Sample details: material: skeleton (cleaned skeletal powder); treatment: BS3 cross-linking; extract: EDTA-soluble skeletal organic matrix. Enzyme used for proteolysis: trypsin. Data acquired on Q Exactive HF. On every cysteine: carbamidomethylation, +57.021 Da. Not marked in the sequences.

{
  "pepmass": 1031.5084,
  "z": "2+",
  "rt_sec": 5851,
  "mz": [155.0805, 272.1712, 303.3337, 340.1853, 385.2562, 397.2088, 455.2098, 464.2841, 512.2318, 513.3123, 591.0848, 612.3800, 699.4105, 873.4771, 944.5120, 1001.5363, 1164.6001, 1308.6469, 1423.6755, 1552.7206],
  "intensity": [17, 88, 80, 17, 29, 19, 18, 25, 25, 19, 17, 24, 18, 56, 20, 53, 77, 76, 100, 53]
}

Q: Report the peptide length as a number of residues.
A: 20 residues long.

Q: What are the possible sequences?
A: {"EIGPLEDGSYGASSSVQLPR": 0.99}

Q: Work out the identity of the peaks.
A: 155.0805 internal GP | 272.1712 y2 | 340.1853 internal PLE | 385.2562 y3 | 397.2088 b4 | 455.2098 internal PLED | 512.2318 internal PLEDG | 513.3123 y4 | 612.3800 y5 | 699.4105 y6 | 873.4771 y8 | 944.5120 y9 | 1001.5363 y10 | 1164.6001 y11 | 1308.6469 y13 | 1423.6755 y14 | 1552.7206 y15